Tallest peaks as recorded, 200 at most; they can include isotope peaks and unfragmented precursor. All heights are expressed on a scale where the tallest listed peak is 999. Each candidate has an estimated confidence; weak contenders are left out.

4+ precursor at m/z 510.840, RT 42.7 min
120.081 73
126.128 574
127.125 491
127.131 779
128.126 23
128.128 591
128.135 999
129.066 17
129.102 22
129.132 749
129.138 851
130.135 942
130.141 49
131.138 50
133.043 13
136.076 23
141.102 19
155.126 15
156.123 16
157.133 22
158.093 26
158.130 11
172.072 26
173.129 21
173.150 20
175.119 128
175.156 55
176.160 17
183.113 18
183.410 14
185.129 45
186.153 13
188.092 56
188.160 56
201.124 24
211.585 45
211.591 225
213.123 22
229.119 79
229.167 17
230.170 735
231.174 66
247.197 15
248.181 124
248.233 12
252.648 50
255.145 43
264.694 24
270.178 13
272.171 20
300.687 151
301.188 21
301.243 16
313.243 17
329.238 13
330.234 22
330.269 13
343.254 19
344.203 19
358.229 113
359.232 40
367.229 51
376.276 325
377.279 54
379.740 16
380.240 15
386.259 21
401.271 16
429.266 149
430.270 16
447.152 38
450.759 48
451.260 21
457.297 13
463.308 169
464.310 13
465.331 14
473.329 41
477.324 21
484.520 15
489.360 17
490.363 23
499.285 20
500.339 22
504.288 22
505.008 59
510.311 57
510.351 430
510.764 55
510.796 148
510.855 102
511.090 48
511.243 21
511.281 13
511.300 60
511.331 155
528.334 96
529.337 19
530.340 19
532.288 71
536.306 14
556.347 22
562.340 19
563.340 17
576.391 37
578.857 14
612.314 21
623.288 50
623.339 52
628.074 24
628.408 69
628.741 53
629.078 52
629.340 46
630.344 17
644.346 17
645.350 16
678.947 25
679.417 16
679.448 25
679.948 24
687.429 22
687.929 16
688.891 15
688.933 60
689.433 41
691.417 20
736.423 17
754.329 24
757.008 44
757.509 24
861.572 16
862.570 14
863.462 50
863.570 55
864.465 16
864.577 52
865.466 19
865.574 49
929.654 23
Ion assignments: y1 +K(+229.16) at 376.28; y4 +PVK(+229.16) at 929.65; y4²⁺ at 465.33; y7²⁺ +PEK(+229.16) at 757.01; y7³⁺ at 505.01; b1 +(+229.16)-Q at 358.23; b2 +A at 429.27; b3 +V at 528.33; b6²⁺ +PEK(+229.16) at 556.35; b5-H2O at 736.42; a1 at 330.23; a2 at 401.27; a3 at 500.34; tag ion at 230.17; reporter ion at 126.13; reporter ion at 127.13; reporter ion at 127.13; reporter ion at 128.13; reporter ion at 128.13; reporter ion at 128.14; reporter ion at 129.13; reporter ion at 129.14; reporter ion at 130.14; reporter ion at 130.14; reporter ion at 131.14; tag ion+i at 231.17; b1+i at 359.23; y1+i at 377.28; b2+i at 430.27; b3+i at 529.34; y7²⁺+i at 757.51
Peptide: (+229.16)-QAVPEK(+229.16)PVK(+229.16)K(+229.16)
Estimated confidence: 0.90
PTMs: a TMT 6/10/11-plex tag on the N-terminus, a TMT 6/10/11-plex tag on K6, a TMT 6/10/11-plex tag on K9 and a TMT 6/10/11-plex tag on K10; Elemental formula: C83[13C]16H170N18[15N]4O22; Explained intensity: 64%; Cleavages seen: 5 of 9; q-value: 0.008; Protein match: Activated RNA polymerase II transcriptional coactivator p15 (Sub1, P11031); Residues: 30-39; Protein's organism: Mus musculus; Neutral mass: 2039.331 Da

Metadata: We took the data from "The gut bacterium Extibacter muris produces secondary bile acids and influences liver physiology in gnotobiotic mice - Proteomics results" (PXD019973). The sample is from Mus musculus. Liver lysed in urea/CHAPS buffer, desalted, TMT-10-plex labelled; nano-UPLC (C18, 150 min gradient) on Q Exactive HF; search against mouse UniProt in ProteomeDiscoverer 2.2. Sample details: material: liver. Protein cleavage by trypsin. Spectra were acquired on Q Exactive HF.